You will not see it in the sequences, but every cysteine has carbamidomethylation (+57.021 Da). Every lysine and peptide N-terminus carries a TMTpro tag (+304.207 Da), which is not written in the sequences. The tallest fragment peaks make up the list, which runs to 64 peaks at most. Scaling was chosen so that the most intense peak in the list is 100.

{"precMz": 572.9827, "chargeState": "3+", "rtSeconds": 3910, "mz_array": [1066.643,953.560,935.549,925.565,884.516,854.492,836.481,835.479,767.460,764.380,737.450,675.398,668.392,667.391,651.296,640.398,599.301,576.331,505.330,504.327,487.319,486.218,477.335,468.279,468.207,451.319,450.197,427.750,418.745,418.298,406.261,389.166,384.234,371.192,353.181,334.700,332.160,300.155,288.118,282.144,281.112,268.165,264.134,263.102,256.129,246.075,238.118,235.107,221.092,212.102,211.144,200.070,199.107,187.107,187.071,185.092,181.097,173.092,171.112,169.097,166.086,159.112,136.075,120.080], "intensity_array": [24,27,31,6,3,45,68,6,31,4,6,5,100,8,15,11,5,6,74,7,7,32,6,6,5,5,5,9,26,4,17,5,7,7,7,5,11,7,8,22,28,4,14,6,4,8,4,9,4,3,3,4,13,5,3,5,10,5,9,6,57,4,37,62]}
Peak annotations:
166.086  y1 +F
281.112  y2 +D
651.296  y6
764.380  y7 +L
406.261  b1 +T
505.330  b2 +V
668.392  b3 +Y
767.460  b4 +V
854.492  b5 +S
953.560  b6 +V
1066.643  b7 +L
263.102  y2-H2O
487.319  b2-H2O
836.481  b5-H2O
935.549  b6-H2O
477.335  a2
640.398  a3
925.565  a6
159.112  int VS-CO
169.097  int VS-H2O
171.112  int PT-CO
173.092  int TA
181.097  int PT-H2O
187.071  int AD
187.107  int VS
199.107  int PT
211.144  int LP
282.144  int PTT-H2O
288.118  int TAD
300.155  int PTT
371.192  int PTTA
389.166  int TTAD
486.218  int PTTAD
120.080  F immonium
136.075  Y immonium
Proposed peptide: TVYVSVLPTTADF [secure]
Molecular formula: C74[13C]7H126N14[15N]2O24 | Calculated monoisotopic mass: 1715.9306 Da | Matched intensity: 80% | Cleavages seen: 9 of 12 | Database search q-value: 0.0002 | Observed mass: 1715.926 Da | Order not fixed by the main ion series: P8-A11

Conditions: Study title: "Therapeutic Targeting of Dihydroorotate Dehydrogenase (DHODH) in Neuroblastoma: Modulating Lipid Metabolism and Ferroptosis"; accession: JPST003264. The sample derives from Homo sapiens. Conditions of this sample: strain: SK-N-BE(2)C; material: cells; medium: DMEM with 10% fetal bovine serum; mixed conditions: Regorafenib vs DMSO vehicle, DHODH shRNA knockdown vs LacZ control; fraction: fraction 7. The digesting enzyme was trypsin. Instrument: Orbitrap Fusion Lumos (fragmentation by HCD).